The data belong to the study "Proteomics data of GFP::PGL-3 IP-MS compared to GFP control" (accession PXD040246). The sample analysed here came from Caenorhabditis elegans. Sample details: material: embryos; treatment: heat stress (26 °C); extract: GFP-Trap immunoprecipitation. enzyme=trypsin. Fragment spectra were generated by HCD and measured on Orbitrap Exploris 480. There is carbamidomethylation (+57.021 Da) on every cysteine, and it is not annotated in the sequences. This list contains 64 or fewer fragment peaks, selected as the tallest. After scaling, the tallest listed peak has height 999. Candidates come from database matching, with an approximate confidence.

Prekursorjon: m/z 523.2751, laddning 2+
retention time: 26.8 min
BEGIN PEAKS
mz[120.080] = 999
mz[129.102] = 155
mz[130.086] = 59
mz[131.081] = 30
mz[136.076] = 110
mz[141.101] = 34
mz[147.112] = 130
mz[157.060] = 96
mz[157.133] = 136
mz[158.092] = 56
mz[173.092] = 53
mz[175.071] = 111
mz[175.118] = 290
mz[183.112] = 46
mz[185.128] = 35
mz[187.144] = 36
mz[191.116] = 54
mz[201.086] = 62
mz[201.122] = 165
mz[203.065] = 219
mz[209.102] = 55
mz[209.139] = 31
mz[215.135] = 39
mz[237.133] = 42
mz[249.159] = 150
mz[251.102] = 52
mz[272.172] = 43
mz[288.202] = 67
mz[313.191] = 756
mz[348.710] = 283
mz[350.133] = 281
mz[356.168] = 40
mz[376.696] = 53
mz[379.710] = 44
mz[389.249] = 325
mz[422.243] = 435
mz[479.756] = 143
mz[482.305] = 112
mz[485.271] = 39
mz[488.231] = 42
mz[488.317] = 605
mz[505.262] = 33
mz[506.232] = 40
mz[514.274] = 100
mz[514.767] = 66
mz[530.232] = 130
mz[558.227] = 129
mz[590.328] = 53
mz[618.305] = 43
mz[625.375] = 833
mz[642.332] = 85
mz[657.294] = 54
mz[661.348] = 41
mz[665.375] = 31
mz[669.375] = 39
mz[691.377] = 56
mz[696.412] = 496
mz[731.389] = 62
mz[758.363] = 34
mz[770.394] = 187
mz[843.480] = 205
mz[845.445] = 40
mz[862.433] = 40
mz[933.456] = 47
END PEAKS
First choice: SDFAHVTLR (prob. 0.99)
Monoisotopic mass: 1044.5352 Da | Backbone bonds with an ion: 8 of 8 | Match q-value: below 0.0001 | From protein: Arf-GAP domain-containing protein (git-1, Q19467) | Species: Caenorhabditis elegans | Precursor neutral mass: 1044.536 Da | Residues whose order the peaks leave open: none
Annotated peaks:
| m/z | ion |
|---|---|
| 120.080 | immonium F |
| 158.092 | y1-17 |
| 175.071 | a2 |
| 175.118 | y1 |
| 183.112 | internal-VT-18 |
| 201.122 | internal-VT |
| 203.065 | b2 |
| 209.102 | internal-AH |
| 209.139 | internal-HV-28 |
| 237.133 | internal-HV |
| 288.202 | y2 |
| 313.191 | y5^2 |
| 348.710 | y6^2 |
| 350.133 | b3 |
| 356.168 | internal-FAH |
| 389.249 | y3 |
| 422.243 | y7^2 |
| 479.756 | y8^2 |
| 488.317 | y4 |
| 530.232 | a5 |
| 558.227 | b5 |
| 625.375 | y5 |
| 657.294 | b6 |
| 696.412 | y6 |
| 843.480 | y7 |